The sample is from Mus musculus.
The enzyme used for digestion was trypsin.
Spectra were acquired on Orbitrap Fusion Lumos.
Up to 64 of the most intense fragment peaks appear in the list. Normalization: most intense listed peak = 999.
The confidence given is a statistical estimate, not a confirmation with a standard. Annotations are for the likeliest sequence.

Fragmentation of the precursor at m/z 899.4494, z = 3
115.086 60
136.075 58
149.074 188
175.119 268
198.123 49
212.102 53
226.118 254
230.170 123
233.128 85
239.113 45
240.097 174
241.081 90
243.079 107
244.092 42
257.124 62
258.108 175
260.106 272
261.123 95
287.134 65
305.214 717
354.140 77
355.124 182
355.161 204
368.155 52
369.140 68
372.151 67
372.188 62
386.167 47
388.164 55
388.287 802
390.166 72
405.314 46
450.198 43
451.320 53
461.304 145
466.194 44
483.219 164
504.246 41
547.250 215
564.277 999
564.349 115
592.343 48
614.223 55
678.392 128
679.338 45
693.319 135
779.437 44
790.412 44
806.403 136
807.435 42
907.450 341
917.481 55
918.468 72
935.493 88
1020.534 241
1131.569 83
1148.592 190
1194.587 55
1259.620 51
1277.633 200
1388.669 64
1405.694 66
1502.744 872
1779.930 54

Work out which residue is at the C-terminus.
R (arginine).

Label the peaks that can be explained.
175.119 -> y1 +R, 564.277 -> y4 +PYE, 693.319 -> y5 +E, 806.403 -> y6 +L, 907.450 -> y7 +T, 1020.534 -> y8 +L, 1148.592 -> y9 +Q, 1277.633 -> y10 +E, 1405.694 -> y11 +Q, 1502.744 -> y12 +P, 260.106 -> b2 +MQ, 388.164 -> b3 +Q, 1194.587 -> b7, 287.134 -> y2-17, 450.198 -> y3-17, 547.250 -> y4-17, 1131.569 -> y9-17, 1259.620 -> y10-18, 1388.669 -> y11-17, 243.079 -> b2-17, 614.223 -> b5-17, 198.123 -> int PQ-28, 226.118 -> int PQ, 233.128 -> int PY-28, 240.097 -> int QE-18, 244.092 -> int EN, 257.124 -> int QQ, 258.108 -> int QE, 261.123 -> int PY, 354.140 -> int QEN-18, 355.161 -> int PQE, 368.155 -> int QQE-18, 372.151 -> int QEN, 386.167 -> int QQE, 390.166 -> int EPY, 483.219 -> int PQEQ, 564.349 -> int MK(tmtpro), 678.392 -> int NMK(tmtpro), 807.435 -> int ENMK(tmtpro), 136.075 -> immonium Y, 305.214 -> tag ion

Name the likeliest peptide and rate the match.
MQQENMK(tmtpro)PQEQLTLEPYER
Assignment confidence: 0.99